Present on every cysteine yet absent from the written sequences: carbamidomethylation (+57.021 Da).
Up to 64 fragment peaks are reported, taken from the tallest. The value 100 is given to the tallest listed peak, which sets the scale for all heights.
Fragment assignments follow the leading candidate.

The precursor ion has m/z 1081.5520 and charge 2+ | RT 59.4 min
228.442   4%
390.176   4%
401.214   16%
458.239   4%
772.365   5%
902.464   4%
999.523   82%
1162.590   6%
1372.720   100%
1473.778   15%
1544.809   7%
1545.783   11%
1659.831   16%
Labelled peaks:
- 390.176: b4
- 401.214: y3
- 772.365: b8-H2O
- 902.464: y7
- 999.523: y8
- 1162.590: y9
- 1372.720: y11
- 1473.778: y12
- 1544.809: y13
- 1659.831: y14
Sequence: AFNGLDATPLYPPIYQPER, probability 99%
Modified residues: none
Theoretical neutral mass: 2161.0844 Da
Precursor error: +2.3 ppm
Explained intensity: 93%
Backbone bonds with an ion: 9 of 18
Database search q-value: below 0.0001
Taxon: Caulobacter vibrioides

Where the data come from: Source organism: Caulobacter vibrioides. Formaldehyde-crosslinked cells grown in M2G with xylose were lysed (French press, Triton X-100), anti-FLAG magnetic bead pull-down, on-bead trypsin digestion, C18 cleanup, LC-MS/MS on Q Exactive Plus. The sample: strain: NA1000 derivative; material: cells; extract: anti-FLAG co-immunoprecipitation after formaldehyde crosslinking. Proteolysis was carried out with trypsin. Instrument: Q Exactive Plus; fragmentation: HCD.